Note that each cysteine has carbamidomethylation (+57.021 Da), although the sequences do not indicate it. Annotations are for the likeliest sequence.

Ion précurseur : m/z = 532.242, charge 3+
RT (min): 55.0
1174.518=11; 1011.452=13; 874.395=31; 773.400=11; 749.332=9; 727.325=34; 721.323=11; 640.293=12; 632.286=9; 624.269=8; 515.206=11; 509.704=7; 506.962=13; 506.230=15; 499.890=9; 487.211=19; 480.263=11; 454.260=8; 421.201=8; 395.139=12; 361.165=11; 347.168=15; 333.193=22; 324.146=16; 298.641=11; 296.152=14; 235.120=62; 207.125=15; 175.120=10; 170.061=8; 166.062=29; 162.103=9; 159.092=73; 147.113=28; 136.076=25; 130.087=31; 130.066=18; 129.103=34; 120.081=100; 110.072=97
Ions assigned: 110.072 Imm-H, 120.081 Imm-F, 129.103 y(1)-H2O, 130.087 y(1)-NH3, 136.076 Imm-Y, 147.113 y(1), 159.092 Imm-W, 207.125 a(2), 235.120 b(2), 296.152 int. HW-CO, 324.146 int. HW, 333.193 y(2), 361.165 b(5)++, 395.139 int. FSC, 421.201 b(3), 480.263 y(3), 487.211 int. HWY, 499.890 y(10)+++, 506.230 y(7)++, 624.269 int. HWYH, 640.293 y(4), 721.323 b(5), 727.325 y(5), 749.332 y(10)++, 874.395 y(6), 1011.452 y(7), 1174.518 y(8)
Peptide call: PHWYHFSCFWK (confidence 99%)
Molecular formula: C80H95N19O15S; Monoisotopic mass: 1593.6976 Da; Backbone bonds with an ion: 10 of 10; Order taken from the database: none

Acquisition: This one is from Homo sapiens. Recorded for this sample: strain: HEK293; material: cells; fraction: 13. Frag. method: HCD.